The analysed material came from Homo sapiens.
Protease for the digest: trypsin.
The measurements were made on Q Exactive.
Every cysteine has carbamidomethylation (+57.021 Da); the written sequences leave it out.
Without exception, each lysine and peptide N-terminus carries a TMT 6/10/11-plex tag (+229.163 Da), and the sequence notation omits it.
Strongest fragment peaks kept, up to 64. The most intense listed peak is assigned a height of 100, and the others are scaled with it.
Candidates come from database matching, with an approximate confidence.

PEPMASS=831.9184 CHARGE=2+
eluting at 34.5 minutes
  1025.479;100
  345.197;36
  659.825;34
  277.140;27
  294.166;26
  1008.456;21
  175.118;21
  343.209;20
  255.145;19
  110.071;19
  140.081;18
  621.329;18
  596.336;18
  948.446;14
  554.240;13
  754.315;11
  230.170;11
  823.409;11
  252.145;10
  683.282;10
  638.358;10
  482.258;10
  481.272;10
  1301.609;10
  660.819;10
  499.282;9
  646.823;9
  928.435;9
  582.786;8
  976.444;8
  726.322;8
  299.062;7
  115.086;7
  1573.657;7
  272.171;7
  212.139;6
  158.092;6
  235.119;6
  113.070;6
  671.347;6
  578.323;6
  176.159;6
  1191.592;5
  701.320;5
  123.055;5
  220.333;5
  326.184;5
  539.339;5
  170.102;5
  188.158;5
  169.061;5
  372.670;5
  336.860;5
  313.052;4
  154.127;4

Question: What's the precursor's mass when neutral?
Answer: 1661.822 Da. Working: subtract the proton mass 1.00728 from the m/z, then multiply by 2.

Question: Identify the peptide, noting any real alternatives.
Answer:
1. DHRPPCAQEAPR - 0.99

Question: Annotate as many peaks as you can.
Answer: 1025.479: y9+ | 345.197: b1+ | 659.825: y11++ | 294.166: internal HR | 1008.456: y9-NH3+ | 175.118: y1+ | 343.209: y3+ | 255.145: y2-NH3+ | 110.071: immonium H | 621.329: b3-NH3+ | 554.240: internal PPCAQ | 230.170: intact tag | 823.409: parent-NH3++ | 683.282: internal PPCAQE | 638.358: b3+ | 482.258: b2+ | 1301.609: y11-NH3+ | 660.819: b9++ | 928.435: y8+ | 582.786: y10-NH3++ | 272.171: y2+ | 158.092: y1-NH3+ | 671.347: y6+ | 1191.592: b8+ | 326.184: y3-NH3+

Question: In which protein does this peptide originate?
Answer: Sequestosome-1 (SQSTM1, Q13501), residues 108 to 119.

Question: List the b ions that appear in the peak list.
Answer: b1, b2, b3, b8 and b9.

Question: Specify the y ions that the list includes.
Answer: y1, y2, y3, y6, y8, y9 and y11.

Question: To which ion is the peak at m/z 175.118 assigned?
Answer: What appears at m/z 175.118 is y1+, namely the last residue (R), charge 1+.